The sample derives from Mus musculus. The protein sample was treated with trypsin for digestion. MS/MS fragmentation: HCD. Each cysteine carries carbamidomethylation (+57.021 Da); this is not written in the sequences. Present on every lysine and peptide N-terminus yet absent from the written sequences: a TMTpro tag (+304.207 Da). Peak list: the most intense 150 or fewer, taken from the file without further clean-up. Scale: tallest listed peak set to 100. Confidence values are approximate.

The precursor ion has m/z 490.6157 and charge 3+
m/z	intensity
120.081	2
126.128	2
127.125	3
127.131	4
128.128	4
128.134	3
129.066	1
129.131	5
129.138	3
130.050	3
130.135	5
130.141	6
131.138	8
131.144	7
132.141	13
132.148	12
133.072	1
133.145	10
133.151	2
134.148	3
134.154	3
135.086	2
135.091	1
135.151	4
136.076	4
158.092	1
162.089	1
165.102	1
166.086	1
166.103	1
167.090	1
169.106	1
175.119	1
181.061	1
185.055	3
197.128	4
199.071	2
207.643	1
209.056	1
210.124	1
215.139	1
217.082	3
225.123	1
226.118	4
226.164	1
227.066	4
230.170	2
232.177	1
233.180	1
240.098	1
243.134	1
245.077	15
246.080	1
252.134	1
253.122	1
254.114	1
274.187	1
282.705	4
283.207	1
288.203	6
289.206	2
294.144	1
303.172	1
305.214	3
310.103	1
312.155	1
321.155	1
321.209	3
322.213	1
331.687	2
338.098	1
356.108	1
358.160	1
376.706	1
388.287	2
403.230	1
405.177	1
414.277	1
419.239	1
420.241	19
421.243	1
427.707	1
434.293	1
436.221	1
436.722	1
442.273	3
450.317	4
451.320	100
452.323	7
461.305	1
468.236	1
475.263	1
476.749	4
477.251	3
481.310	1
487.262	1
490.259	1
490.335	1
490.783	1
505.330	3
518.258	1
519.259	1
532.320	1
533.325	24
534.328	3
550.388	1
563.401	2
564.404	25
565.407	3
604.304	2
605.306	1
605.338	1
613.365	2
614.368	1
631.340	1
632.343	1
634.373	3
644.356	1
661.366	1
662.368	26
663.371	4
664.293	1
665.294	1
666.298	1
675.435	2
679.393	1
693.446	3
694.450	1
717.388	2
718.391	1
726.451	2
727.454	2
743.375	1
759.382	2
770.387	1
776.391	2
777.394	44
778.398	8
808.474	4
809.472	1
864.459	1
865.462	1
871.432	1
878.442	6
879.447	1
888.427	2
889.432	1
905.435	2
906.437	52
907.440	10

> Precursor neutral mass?
The value is 1468.825 Da, the product of (m/z − 1.00728) and 3.

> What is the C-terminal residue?
It is lysine (K).

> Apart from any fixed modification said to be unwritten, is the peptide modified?
No modification to report.

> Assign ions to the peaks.
- 126.13: tag reporter
- 127.13: tag reporter
- 127.13: tag reporter
- 128.13: tag reporter
- 128.13: tag reporter
- 129.13: tag reporter
- 129.14: tag reporter
- 130.14: tag reporter
- 130.14: tag reporter
- 131.14: tag reporter
- 131.14: tag reporter
- 132.14: tag reporter
- 132.15: tag reporter
- 133.15: tag reporter
- 133.15: tag reporter
- 134.15: tag reporter
- 134.15: tag reporter
- 135.15: tag reporter
- 215.14: internal-IE-28
- 217.08: internal-ED-28
- 225.12: internal-IE-18
- 226.16: y1^2
- 227.07: internal-ED-18
- 243.13: internal-IE
- 245.08: internal-ED
- 246.08: internal-ED+i
- 282.71: y2^2
- 283.21: y2^2+i
- 305.21: tag ion
- 358.16: internal-IED
- 420.24: b1
- 421.24: b1+i
- 434.29: y1-17
- 451.32: y1
- 452.32: y1+i
- 505.33: a2
- 533.33: b2
- 534.33: b2+i
- 564.40: y2
- 565.41: y2+i
- 634.37: a3
- 644.36: b3-18
- 662.37: b3
- 663.37: b3+i
- 675.44: y3-18
- 693.45: y3
- 694.45: y3+i
- 759.38: b4-18
- 777.39: b4
- 778.40: b4+i
- 808.47: y4
- 809.47: y4+i
- 878.44: a5
- 879.45: a5+i
- 888.43: b5-18
- 889.43: b5-18+i
- 906.44: b5
- 907.44: b5+i

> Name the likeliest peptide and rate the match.
DIEDEIK (probable, 90%); else DELDELK (unlikely, 10%)
More than one sequence is compatible with the scan.

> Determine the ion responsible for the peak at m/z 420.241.
Identity of m/z 420.241: b1 - the first residue (D), charge 1+.

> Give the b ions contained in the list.
b1, b2, b3, b4 and b5.

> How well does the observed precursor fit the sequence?
Calculated m/z 490.6163 implies an error of -1.2 ppm.